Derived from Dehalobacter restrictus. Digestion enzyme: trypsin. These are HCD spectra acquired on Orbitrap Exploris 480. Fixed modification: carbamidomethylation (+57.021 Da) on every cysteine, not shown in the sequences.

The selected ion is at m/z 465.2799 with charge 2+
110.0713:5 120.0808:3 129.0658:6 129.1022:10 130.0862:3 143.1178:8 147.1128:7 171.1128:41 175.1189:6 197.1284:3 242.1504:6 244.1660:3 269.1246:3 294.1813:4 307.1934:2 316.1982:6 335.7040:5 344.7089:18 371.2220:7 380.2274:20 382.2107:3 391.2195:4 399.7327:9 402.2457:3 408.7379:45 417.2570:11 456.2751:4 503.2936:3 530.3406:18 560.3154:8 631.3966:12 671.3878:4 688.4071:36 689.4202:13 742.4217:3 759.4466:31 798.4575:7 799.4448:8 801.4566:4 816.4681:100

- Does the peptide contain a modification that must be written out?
  None to report.

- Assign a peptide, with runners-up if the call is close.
  IGAGTLNRK, probability 99%

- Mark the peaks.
  m/z 816.47: y8
m/z 408.74: y8²⁺
m/z 171.11: b2
m/z 688.41: y6
m/z 759.45: y7
m/z 380.23: y7²⁺
m/z 344.71: y6²⁺
m/z 530.34: y4
m/z 417.26: y3
m/z 129.10: y1-H2O
m/z 399.73: y8-H2O²⁺
m/z 799.44: y8-NH3
m/z 143.12: a2
m/z 798.46: y8-H2O
m/z 147.11: y1
m/z 371.22: y7-H2O²⁺
m/z 129.07: int GA
m/z 316.20: y5²⁺
m/z 242.15: b3
m/z 335.70: y6-H2O²⁺
m/z 456.28: precursor-H2O²⁺
m/z 671.39: y6-NH3
m/z 382.21: b5-H2O
m/z 130.09: y1-NH3
m/z 742.42: y7-NH3
m/z 307.19: y5-H2O²⁺